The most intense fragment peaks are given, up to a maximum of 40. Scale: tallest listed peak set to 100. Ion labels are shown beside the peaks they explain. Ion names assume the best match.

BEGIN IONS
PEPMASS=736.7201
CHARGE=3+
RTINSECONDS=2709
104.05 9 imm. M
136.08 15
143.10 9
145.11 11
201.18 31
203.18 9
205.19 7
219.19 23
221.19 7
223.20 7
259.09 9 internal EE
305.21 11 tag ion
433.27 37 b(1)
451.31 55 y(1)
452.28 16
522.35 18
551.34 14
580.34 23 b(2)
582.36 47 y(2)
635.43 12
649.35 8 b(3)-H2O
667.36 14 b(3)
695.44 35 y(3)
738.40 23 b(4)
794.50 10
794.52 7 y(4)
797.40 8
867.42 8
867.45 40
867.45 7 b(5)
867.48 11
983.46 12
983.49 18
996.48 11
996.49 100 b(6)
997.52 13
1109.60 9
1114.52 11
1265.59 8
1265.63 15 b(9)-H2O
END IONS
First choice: (itraq8)-QFSAEEISSMVLMK(itraq8)
Assignment confidence: high, 99%
Modifications: an iTRAQ 8-plex tag on the N-terminus and an iTRAQ 8-plex tag on K14; Calculated mass: 2207.1791 Da; Share of listed intensity explained: 54%; Bond coverage: 10 of 13; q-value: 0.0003

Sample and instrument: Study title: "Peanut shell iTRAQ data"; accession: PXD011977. Sample origin: Arachis hypogaea. Experimental condition: run type: fraction series; material: shell; extract: high-pH reversed-phase peptide fraction; itraq channels: mixed treatment conditions. enzyme=trypsin. Measured on TripleTOF 5600.